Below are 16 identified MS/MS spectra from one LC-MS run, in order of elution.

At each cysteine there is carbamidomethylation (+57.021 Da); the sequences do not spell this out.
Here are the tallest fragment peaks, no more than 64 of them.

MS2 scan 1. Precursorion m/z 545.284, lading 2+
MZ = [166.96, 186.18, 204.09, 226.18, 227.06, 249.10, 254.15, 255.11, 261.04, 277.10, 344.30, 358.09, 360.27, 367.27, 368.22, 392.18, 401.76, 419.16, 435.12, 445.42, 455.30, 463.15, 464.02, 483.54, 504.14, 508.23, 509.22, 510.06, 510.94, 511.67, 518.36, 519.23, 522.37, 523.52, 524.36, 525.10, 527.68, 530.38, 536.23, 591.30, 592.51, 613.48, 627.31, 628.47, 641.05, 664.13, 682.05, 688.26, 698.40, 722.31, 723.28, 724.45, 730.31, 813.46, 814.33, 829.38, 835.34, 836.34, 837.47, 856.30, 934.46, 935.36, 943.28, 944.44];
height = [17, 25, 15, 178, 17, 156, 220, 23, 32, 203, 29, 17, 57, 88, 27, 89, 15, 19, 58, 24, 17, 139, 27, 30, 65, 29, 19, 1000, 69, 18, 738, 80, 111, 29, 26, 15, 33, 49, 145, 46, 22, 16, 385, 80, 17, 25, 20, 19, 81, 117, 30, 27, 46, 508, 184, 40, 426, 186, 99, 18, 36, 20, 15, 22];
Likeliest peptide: FEDAPGIVNK, 99%
Fragment matches: 261.04: y2, 360.27: y3, 530.38: y5, 627.31: y6, 698.40: y7, 813.46: y8, 277.10: b2, 392.18: b3, 463.15: b4, 730.31: b7, 829.38: b8, 249.10: a2, 435.12: a4, 536.23: precursor-H2O^2+, 464.02: b4 M+1, 628.47: y6 M+1, 814.33: y8 M+1

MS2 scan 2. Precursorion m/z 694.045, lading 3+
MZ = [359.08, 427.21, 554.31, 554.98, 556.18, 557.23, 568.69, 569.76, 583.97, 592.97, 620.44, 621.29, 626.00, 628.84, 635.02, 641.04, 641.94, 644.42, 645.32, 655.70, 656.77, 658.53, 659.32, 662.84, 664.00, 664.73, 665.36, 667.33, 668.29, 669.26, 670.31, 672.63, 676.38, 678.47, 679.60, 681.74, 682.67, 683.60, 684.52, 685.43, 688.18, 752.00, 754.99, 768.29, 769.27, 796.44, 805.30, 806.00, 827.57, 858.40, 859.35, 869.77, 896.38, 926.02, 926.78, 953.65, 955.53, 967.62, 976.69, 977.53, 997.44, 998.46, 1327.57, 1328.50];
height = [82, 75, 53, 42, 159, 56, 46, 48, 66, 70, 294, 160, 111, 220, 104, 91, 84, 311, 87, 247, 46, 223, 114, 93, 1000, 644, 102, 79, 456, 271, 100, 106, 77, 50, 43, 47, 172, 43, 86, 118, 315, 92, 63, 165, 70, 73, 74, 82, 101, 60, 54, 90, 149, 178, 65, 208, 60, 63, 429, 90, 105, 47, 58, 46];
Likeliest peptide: KTLQTIAAGAQTQVIEHDR, 99%
Fragment matches: 427.21: y3, 556.18: y4, 669.26: y5, 768.29: y6, 896.38: y7, 997.44: y8, 662.84: y12^2+, 754.99: y14^2+, 805.30: y15^2+, 869.77: y16^2+, 926.02: y17^2+, 976.69: y18^2+, 685.43: b6, 955.53: b10, 592.97: b12^2+, 953.65: b18^2+, 796.44: y15-H2O^2+, 967.62: y18-H2O^2+, 667.33: b6-H2O, 668.29: b6-NH3, 827.57: b16^2+ or b8, 688.18: precursor-H2O^3+, 557.23: y4 M+1, 670.31: y5 M+1, 769.27: y6 M+1, 998.46: y8 M+1

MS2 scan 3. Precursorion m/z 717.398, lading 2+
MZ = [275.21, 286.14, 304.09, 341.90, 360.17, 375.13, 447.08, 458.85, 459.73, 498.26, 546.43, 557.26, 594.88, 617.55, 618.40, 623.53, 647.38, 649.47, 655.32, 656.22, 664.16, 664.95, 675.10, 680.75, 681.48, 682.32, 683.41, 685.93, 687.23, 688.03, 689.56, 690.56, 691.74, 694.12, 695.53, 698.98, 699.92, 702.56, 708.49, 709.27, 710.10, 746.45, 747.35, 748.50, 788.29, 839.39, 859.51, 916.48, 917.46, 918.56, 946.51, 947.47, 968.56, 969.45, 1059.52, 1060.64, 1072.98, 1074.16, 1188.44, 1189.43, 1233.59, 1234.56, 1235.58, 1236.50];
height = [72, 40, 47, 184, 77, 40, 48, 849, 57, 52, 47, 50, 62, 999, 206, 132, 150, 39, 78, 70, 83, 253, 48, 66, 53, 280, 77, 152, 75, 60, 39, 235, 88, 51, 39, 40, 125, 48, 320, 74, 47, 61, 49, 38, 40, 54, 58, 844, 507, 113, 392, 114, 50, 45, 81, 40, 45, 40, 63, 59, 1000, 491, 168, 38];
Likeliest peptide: TSDAISLVTVGDKK, 90%
Fragment matches: 275.21: y2, 447.08: y4, 546.43: y5, 647.38: y6, 746.45: y7, 859.51: y8, 946.51: y9, 1059.52: y10, 623.53: y12^2+, 304.09: b3, 375.13: b4, 286.14: b3-H2O, 557.26: b6-H2O, 708.49: precursor-H2O^2+, 947.47: y9 M+1, 1060.64: y10 M+1

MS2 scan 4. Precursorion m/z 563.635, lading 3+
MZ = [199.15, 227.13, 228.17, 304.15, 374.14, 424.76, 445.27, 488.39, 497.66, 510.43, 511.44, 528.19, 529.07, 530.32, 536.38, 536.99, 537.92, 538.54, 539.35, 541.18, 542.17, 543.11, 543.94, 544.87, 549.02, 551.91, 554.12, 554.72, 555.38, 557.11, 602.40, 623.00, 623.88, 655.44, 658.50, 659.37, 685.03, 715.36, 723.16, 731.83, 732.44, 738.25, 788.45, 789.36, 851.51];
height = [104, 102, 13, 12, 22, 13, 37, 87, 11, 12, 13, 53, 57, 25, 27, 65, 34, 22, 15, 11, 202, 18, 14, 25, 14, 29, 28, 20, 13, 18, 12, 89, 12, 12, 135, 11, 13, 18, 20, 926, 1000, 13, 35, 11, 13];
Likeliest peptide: IIFALDQTEKPEER, 99%
Fragment matches: 530.32: y4, 623.00: y10^2+, 731.83: y12^2+, 488.39: y12^3+, 788.45: y13^2+, 227.13: b2, 374.14: b3, 445.27: b4, 199.15: a2, 658.50: y11^2+ or y5

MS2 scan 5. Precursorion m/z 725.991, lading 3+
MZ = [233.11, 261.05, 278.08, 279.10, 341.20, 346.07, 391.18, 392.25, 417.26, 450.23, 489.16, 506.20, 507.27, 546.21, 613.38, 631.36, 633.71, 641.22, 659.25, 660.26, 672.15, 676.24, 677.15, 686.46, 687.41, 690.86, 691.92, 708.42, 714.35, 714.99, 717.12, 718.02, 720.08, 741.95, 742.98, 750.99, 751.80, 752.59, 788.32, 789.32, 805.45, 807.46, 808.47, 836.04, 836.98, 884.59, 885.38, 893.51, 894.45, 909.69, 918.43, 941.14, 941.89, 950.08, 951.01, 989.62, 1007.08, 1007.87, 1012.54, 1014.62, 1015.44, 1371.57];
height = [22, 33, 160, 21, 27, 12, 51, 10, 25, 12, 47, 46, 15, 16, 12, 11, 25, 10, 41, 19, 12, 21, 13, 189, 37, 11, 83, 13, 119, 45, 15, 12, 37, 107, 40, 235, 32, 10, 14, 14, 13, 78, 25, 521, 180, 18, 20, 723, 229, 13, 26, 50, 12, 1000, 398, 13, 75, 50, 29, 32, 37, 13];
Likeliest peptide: YNLDGLEPMEDYEEHPPK, 99%
Fragment matches: 341.20: y3, 1014.62: y8, 1371.57: y11, 686.46: y11^2+, 750.99: y12^2+, 807.46: y13^2+, 836.04: y14^2+, 893.51: y15^2+, 950.08: y16^2+, 633.71: y16^3+, 278.08: b2, 391.18: b3, 506.20: b4, 676.24: b6, 918.43: b15^2+, 741.95: y12-H2O^2+, 941.14: y16-H2O^2+, 261.05: b2-NH3, 489.16: b4-NH3, 659.25: b6-NH3, 720.08: precursor-H2O^3+, 392.25: b3 M+1, 507.27: b4 M+1, 660.26: b6-NH3 M+1

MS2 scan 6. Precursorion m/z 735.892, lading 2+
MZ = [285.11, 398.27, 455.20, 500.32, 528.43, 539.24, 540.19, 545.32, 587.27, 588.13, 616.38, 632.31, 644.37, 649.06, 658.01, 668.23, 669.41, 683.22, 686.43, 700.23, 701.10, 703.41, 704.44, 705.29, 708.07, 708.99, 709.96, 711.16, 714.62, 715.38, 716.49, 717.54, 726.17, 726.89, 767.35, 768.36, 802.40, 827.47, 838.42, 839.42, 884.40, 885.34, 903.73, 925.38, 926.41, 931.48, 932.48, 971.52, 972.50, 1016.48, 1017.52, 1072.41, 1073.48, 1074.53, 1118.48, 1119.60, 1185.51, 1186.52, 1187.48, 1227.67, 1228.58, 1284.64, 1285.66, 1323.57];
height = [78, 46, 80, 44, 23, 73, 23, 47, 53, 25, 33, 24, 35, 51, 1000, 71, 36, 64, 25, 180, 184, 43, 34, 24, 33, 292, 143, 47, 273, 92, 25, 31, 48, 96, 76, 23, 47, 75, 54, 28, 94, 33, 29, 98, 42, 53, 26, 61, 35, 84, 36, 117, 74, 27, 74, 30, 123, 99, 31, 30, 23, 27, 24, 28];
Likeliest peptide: GVPVFSGPFQPNPK, 99%
Fragment matches: 455.20: y4, 827.47: y7, 884.40: y8, 971.52: y9, 1118.48: y10, 658.01: y12^2+, 500.32: b5, 587.27: b6, 644.37: b7, 1016.48: b10, 1227.67: b12, 726.89: precursor-H2O^2+, 588.13: b6 M+1, 885.34: y8 M+1, 972.50: y9 M+1, 1017.52: b10 M+1, 1119.60: y10 M+1, 1228.58: b12 M+1

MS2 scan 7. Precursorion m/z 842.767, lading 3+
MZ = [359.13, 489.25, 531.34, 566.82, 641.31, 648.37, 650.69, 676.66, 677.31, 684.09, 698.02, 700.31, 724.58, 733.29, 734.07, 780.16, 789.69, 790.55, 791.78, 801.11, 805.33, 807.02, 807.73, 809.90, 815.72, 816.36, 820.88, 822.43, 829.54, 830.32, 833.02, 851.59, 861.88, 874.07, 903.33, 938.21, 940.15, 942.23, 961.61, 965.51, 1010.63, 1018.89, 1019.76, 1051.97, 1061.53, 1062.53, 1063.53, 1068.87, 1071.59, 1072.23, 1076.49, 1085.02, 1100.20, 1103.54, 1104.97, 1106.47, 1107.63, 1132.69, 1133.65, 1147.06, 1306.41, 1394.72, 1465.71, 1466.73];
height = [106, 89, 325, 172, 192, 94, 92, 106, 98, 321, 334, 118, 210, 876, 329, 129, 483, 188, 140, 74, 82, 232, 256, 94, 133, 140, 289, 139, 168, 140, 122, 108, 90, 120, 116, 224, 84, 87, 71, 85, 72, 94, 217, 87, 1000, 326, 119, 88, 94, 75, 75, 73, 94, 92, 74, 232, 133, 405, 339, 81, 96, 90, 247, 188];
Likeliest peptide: IFVPAHAEATEDIAPLAQYNIDK, 90%
Fragment matches: 489.25: y4, 780.16: y6, 851.59: y7, 1061.53: y9, 531.34: y9^2+, 1132.69: y10, 566.82: y10^2+, 805.33: y22^3+, 641.31: b12^2+, 1394.72: b13, 698.02: b13^2+, 1465.71: b14, 733.29: b14^2+, 874.07: b17^2+, 938.21: b18^2+, 1019.76: b19^2+, 1076.49: b20^2+, 724.58: b14-H2O^2+, 829.54: b16-H2O^2+, 1010.63: b19-H2O^2+, 1062.53: y9 M+1, 1466.73: b14 M+1

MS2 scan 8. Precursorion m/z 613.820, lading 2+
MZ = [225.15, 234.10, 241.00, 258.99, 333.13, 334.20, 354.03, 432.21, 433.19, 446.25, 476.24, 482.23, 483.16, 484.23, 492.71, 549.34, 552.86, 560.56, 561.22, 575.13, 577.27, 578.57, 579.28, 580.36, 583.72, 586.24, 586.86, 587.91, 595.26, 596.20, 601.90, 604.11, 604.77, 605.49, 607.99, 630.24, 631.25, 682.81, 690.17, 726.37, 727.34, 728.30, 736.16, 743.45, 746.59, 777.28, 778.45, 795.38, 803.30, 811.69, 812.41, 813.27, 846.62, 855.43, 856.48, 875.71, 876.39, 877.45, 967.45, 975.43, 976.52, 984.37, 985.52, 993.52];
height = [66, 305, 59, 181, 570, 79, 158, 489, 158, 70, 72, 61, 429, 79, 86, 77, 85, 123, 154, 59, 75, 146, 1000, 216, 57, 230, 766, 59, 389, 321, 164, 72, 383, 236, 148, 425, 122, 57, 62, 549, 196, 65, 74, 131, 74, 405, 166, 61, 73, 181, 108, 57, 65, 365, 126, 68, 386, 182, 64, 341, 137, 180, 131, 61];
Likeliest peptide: ELEEFFVVSK, 99%
Fragment matches: 234.10: y2, 333.13: y3, 432.21: y4, 579.28: y5, 726.37: y6, 855.43: y7, 984.37: y8, 492.71: y8^2+, 549.34: y9^2+, 795.38: b6, 993.52: b8, 561.22: y5-H2O, 967.45: y8-NH3, 225.15: b2-H2O, 354.03: b3-H2O, 483.16: b4-H2O, 630.24: b5-H2O, 777.28: b6-H2O, 876.39: b7-H2O, 975.43: b8-H2O, 604.77: precursor-H2O^2+, 433.19: y4 M+1, 484.23: b4-H2O M+1, 580.36: y5 M+1, 631.25: b5-H2O M+1, 727.34: y6 M+1, 778.45: b6-H2O M+1, 856.48: y7 M+1, 877.45: b7-H2O M+1, 976.52: b8-H2O M+1, 985.52: y8 M+1

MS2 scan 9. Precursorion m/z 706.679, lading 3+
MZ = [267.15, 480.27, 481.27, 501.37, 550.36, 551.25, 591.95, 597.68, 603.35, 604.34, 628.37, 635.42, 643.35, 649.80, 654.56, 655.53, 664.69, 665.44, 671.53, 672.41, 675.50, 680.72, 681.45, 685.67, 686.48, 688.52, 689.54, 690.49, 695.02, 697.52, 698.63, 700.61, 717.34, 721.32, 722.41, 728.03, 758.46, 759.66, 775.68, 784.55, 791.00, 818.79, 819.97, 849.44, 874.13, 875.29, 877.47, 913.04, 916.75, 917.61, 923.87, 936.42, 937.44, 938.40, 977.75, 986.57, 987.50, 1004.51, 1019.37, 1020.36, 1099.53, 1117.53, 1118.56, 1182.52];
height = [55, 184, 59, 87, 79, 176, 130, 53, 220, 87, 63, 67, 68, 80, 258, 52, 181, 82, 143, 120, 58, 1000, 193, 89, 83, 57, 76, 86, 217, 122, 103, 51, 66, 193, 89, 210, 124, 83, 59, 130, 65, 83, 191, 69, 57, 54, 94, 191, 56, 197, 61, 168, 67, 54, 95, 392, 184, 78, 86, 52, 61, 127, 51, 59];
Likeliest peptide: TAAM[+15.9949]LVNSGSAYSQGLADAFK, 99%
Fragment matches: 480.27: y4, 551.25: y5, 721.32: y7, 849.44: y8, 936.42: y9, 1099.53: y10, 550.36: y10^2+, 758.46: y15^2+, 603.35: b6, 717.34: b7, 1019.37: b11, 1182.52: b12, 591.95: b12^2+, 635.42: b13^2+, 728.03: b15^2+, 784.55: b16^2+, 819.97: b17^2+, 877.47: b18^2+, 913.04: b19^2+, 986.57: b20^2+, 501.37: b11-H2O^2+, 690.49: b14-H2O^2+, 481.27: y4 M+1, 604.34: b6 M+1, 722.41: y7 M+1, 937.44: y9 M+1, 1020.36: b11 M+1

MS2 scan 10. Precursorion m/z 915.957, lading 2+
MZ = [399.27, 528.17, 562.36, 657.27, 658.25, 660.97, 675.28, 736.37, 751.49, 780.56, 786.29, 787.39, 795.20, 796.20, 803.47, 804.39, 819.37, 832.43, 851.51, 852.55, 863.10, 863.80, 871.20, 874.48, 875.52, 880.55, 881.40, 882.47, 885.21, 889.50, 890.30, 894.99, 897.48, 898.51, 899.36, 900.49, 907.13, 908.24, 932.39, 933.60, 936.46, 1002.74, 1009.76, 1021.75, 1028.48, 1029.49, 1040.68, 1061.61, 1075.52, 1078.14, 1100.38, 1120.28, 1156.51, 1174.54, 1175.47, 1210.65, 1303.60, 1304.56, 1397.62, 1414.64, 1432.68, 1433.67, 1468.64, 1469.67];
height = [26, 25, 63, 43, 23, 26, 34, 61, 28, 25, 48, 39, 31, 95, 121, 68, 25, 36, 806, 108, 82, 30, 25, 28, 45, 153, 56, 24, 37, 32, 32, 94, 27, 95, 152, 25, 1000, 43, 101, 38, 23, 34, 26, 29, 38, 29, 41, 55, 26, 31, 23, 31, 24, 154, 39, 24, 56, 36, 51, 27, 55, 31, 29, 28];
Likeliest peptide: ELREEIEEQLGAAMGR, 99%
Fragment matches: 562.36: y6, 675.28: y7, 803.47: y8, 932.39: y9, 1061.61: y10, 1174.54: y11, 1303.60: y12, 1432.68: y13, 851.51: y15^2+, 399.27: b3, 528.17: b4, 899.36: b7, 1028.48: b8, 1397.62: b12, 1468.64: b13, 1414.64: y13-H2O, 907.13: precursor-H2O^2+, 804.39: y8 M+1, 900.49: b7 M+1, 1029.49: b8 M+1, 1175.47: y11 M+1, 1304.56: y12 M+1, 1433.67: y13 M+1, 1469.67: b13 M+1

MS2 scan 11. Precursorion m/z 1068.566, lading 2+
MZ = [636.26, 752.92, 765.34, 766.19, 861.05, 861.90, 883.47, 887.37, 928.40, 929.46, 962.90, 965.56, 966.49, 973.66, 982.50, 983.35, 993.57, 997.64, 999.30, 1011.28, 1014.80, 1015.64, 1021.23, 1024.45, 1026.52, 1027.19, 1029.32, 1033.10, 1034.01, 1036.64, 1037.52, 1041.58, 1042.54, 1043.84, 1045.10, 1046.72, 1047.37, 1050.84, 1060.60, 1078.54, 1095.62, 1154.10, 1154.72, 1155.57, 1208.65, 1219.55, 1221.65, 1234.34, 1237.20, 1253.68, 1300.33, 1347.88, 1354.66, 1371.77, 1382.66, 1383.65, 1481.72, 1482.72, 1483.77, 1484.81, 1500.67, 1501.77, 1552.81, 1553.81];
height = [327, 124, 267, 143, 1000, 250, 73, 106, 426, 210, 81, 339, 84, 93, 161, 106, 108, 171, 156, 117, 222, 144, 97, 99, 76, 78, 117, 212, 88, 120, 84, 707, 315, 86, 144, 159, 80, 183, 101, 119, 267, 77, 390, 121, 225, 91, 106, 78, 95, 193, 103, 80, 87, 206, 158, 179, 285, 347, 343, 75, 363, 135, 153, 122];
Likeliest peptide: IINNEGIEVIIYEPTYQK, 90%
Fragment matches: 636.26: y5, 765.34: y6, 928.40: y7, 1041.58: y8, 1154.72: y9, 1253.68: y10, 1382.66: y11, 1552.81: y13, 883.47: b8, 982.50: b9, 1095.62: b10, 1208.65: b11, 1371.77: b12, 1500.67: b13, 1024.45: y8-NH3, 1078.54: b10-NH3, 1354.66: b12-NH3, 1482.72: b13-H2O, 766.19: y6 M+1, 929.46: y7 M+1, 983.35: b9 M+1, 1042.54: y8 M+1, 1155.57: y9 M+1, 1483.77: b13-H2O M+1, 1501.77: b13 M+1, 1553.81: y13 M+1

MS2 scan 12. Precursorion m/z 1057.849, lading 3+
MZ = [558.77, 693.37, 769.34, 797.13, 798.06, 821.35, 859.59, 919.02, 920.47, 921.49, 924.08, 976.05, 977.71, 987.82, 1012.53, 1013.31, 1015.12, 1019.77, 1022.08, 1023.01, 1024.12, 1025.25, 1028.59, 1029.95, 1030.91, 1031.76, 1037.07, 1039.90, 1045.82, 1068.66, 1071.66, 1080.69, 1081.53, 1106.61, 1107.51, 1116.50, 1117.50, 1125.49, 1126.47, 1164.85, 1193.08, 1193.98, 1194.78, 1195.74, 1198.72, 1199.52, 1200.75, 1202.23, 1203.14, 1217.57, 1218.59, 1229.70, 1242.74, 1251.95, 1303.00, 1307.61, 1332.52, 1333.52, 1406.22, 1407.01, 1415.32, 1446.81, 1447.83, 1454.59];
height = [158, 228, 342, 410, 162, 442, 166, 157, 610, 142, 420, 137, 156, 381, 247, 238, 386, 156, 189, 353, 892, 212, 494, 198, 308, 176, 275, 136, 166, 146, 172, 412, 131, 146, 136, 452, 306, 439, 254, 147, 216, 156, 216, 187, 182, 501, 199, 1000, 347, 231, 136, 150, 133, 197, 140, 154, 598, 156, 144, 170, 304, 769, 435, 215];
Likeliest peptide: EVNPETVGWLSIEGTNIDTPVVQTTDNDK, 99%
Fragment matches: 693.37: y6, 821.35: y7, 1116.50: y10, 558.77: y10^2+, 1217.57: y11, 1332.52: y12, 859.59: y16^2+, 924.08: y17^2+, 1024.12: y19^2+, 1080.69: y20^2+, 1202.23: y22^2+, 1251.95: y23^2+, 1415.32: y26^2+, 769.34: b7, 1012.53: b9, 1125.49: b10, 1454.59: b13, 1028.59: b19^2+, 1071.66: y20-H2O^2+, 1193.08: y22-H2O^2+, 1242.74: y23-H2O^2+, 1307.61: b12-H2O, 1446.81: b27-H2O^2+, 920.47: y8 or b17^2+, 1117.50: y10 M+1, 1126.47: b10 M+1, 1218.59: y11 M+1, 1333.52: y12 M+1

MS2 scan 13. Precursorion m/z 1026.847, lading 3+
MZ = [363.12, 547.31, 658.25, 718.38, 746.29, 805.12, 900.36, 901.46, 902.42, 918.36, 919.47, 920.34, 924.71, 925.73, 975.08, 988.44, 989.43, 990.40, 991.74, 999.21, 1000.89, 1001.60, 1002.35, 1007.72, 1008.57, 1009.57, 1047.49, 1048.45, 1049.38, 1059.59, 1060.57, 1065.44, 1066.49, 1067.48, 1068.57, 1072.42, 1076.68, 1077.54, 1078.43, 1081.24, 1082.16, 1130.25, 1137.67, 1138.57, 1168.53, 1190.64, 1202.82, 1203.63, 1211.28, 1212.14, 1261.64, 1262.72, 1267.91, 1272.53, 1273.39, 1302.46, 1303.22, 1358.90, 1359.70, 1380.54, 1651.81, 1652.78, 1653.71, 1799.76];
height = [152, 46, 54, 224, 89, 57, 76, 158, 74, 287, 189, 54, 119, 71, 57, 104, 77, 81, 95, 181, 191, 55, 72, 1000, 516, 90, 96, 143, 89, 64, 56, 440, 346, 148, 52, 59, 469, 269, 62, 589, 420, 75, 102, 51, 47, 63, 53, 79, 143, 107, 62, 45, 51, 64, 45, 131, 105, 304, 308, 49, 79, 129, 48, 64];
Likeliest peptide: TNAEEIFLFPNNSNIIMAANQAQAISEK, 90%
Fragment matches: 363.12: y3, 547.31: y5, 746.29: y7, 988.44: y9, 1059.59: y10, 1261.64: y12, 1007.72: y19^2+, 1081.24: y20^2+, 1137.67: y21^2+, 1211.28: y22^2+, 1267.91: y23^2+, 805.12: b7, 918.36: b8, 1065.44: b9, 975.08: b17^2+, 1302.46: b24^2+, 1358.90: b25^2+, 901.46: b8-NH3, 1047.49: b9-H2O, 1048.45: b9-NH3, 1799.76: b16-H2O, 1001.60: b18-H2O^2+, 902.42: b8-NH3 M+1, 919.47: b8 M+1, 989.43: y9 M+1, 1049.38: b9-NH3 M+1, 1066.49: b9 M+1, 1262.72: y12 M+1

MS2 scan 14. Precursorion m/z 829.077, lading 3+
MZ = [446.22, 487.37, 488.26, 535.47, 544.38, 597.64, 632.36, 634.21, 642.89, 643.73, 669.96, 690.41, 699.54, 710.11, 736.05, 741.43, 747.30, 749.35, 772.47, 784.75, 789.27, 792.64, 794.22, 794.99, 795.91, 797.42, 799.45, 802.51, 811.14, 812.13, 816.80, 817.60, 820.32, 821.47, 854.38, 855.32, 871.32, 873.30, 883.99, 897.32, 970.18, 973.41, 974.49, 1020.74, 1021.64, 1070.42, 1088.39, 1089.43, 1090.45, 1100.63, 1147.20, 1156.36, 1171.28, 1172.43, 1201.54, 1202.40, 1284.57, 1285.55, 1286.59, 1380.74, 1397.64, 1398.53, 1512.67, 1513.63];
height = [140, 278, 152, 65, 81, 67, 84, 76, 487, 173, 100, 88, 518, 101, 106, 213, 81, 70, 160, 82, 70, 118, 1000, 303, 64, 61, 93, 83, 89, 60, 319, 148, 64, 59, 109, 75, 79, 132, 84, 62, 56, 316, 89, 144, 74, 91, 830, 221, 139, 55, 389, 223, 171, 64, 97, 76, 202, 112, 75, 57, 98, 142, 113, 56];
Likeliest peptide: QVDADIVLSDDLIDPEDWGTIR, 90%
Fragment matches: 446.22: y4, 632.36: y5, 747.30: y6, 973.41: y8, 487.37: y8^2+, 1088.39: y9, 1201.54: y10, 816.80: y14^2+, 873.30: y15^2+, 741.43: b7, 854.38: b8, 1284.57: b12, 642.89: b12^2+, 1397.64: b13, 699.54: b13^2+, 1512.67: b14, 1020.74: b18^2+, 1156.36: b21^2+, 1070.42: y9-H2O, 690.41: b13-H2O^2+, 1147.20: b21-H2O^2+, 855.32: b8 M+1, 974.49: y8 M+1, 1089.43: y9 M+1, 1202.40: y10 M+1, 1285.55: b12 M+1, 1513.63: b14 M+1

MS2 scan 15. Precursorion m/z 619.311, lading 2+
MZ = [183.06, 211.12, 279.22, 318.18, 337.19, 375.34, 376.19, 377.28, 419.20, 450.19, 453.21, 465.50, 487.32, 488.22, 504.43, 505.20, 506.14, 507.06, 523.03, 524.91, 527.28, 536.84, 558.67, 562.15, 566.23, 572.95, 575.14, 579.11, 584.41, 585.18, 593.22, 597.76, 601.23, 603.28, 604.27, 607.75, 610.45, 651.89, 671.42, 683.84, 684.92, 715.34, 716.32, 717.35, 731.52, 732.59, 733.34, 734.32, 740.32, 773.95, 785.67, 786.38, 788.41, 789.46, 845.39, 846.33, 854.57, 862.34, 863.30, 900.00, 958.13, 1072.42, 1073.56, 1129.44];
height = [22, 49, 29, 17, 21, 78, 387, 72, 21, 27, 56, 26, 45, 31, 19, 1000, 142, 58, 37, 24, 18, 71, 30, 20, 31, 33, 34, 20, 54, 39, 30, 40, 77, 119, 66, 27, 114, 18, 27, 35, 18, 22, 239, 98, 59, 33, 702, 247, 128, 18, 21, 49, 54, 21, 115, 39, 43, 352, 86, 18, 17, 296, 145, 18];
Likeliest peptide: DGNYGLIEPIF, 99%
Fragment matches: 279.22: y2, 376.19: y3, 505.20: y4, 731.52: y6, 788.41: y7, 450.19: b4, 733.34: b7, 862.34: b8, 1072.42: b10, 603.28: b6-NH3, 715.34: b7-H2O, 716.32: b7-NH3, 845.39: b8-NH3, 610.45: precursor-H2O^2+, 377.28: y3 M+1, 506.14: y4 M+1, 717.35: b7-NH3 M+1, 732.59: y6 M+1, 734.32: b7 M+1, 789.46: y7 M+1, 846.33: b8-NH3 M+1, 863.30: b8 M+1, 1073.56: b10 M+1

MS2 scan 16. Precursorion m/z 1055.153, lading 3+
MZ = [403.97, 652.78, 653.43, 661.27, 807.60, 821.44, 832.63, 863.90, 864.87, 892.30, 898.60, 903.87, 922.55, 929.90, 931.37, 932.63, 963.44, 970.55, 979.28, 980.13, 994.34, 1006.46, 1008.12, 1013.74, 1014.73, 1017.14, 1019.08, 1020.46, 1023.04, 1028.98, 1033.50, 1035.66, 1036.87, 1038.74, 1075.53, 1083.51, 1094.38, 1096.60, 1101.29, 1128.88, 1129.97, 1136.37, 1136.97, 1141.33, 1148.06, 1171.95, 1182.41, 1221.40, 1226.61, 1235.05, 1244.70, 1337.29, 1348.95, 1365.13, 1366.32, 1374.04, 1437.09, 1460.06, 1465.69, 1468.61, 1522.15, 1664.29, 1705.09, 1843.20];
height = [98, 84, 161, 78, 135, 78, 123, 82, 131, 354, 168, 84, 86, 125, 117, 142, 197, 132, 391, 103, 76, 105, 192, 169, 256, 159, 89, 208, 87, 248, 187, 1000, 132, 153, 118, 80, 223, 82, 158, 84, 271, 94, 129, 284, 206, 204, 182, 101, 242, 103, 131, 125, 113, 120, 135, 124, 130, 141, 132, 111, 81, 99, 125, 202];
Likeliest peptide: IDPDVIDEDDVEMLEDLIMAACNEALSK, 90%
Fragment matches: 661.27: y6, 821.44: y7, 892.30: y8, 963.44: y9, 1094.38: y10, 1019.08: y18^2+, 653.43: b6, 1226.61: b11, 864.87: b15^2+, 922.55: b16^2+, 979.28: b17^2+, 1035.66: b18^2+, 1101.29: b19^2+, 1136.97: b20^2+, 1171.95: b21^2+, 1374.04: b24^2+, 1465.69: b26^2+, 994.34: b9-H2O, 1468.61: b13-H2O or y26^2+

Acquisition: Source organism: Eubacterium limosum. The proteins were cleaved with trypsin. The mass spectrometer was Orbitrap Fusion. Fragment m/z values are accurate only to about 0.5.